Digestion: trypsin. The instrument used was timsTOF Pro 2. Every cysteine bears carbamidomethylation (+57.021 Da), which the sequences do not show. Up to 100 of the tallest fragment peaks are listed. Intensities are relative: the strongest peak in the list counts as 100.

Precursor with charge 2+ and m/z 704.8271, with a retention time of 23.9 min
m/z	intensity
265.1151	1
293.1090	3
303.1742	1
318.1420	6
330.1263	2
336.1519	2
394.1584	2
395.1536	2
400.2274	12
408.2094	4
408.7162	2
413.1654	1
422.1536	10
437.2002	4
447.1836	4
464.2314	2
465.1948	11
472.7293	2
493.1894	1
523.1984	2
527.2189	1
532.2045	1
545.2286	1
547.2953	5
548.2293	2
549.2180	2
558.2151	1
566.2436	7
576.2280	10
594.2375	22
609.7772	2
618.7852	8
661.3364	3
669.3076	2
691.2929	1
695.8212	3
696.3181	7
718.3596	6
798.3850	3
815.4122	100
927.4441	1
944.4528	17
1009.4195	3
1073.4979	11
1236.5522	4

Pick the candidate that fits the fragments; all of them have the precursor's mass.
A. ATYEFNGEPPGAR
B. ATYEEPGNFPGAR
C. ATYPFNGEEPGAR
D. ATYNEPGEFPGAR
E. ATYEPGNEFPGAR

ATYEEPGNFPGAR, option B. b and y ions matched in the spectrum: 11 for A, 18 for B, 8 for C, 9 for D and 12 for E.

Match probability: 99%
Ion assignments: internal TY = 265.1151, internal YE = 293.1090, y3+ = 303.1742, b3-H2O+ = 318.1420, b3+ = 336.1519, internal TYE = 394.1584, y4+ = 400.2274, y8++ = 408.2094, internal EEPG = 413.1654, internal YEE = 422.1536, a4+ = 437.2002, b4-H2O+ = 447.1836, b4+ = 465.1948, y9++ = 472.7293, internal TYEE = 523.1984, y5+ = 547.2953, a5+ = 566.2436, b5-H2O+ = 576.2280, b5+ = 594.2375, y11-H2O++ = 609.7772, y11++ = 618.7852, y6+ = 661.3364, y12++ = 669.3076, b6+ = 691.2929, precursor-H2O++ = 695.8212, precursor-NH3++ = 696.3181, y7+ = 718.3596, y8-NH3+ = 798.3850, y8+ = 815.4122, y9+ = 944.4528, b9+ = 1009.4195, y10+ = 1073.4979, y11+ = 1236.5522